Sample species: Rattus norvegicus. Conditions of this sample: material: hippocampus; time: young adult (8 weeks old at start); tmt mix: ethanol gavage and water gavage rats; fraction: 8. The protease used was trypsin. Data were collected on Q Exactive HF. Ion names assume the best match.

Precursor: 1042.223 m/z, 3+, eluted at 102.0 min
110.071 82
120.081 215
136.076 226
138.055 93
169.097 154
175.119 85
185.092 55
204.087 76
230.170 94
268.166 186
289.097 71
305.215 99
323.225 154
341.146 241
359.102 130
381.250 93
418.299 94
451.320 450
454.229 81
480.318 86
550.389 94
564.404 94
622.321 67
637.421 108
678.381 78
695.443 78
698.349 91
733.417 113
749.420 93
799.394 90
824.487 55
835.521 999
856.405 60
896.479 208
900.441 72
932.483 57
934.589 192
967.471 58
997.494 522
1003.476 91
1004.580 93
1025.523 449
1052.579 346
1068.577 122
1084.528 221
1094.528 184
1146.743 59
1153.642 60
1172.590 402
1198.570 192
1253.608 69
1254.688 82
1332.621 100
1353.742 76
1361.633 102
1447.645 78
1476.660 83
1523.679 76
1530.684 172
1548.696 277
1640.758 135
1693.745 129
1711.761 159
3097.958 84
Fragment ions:
451.320	y1
550.389	y2
637.421	y3
835.521	y5
934.589	y6
1146.743	y8
418.299	b1
733.417	b4
896.479	b5
1025.523	b6
1172.590	b7
1332.621	b8
1447.645	b9
1548.696	b10
1711.761	b11
1530.684	b10-H2O
1693.745	b11-H2O
169.097	internal PA
268.166	internal PAV
381.250	internal PAVI
480.318	internal PAVIV
120.081	Imm-F
136.076	Imm-Y
305.215	whole tag
Interpretation: [TMTpro]-INSNYEFC[Carbamidomethyl]DTYPAVIVVPTSVK[TMTpro]
Est. probability: 0.99
Other possibilities: none in contention
Molecular formula: C130[13C]14H224N28[15N]4O42S
Theoretical neutral mass: 3123.6448 Da
Share of listed intensity explained: 53%
Backbone bonds with an ion: 15 of 21
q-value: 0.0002
From protein: phosphatidylinositol-3,5-bisphosphate 3-phosphatase (Mtmr1, A0A8I5Y1D5)
Position in protein: 275-296
Species: Rattus norvegicus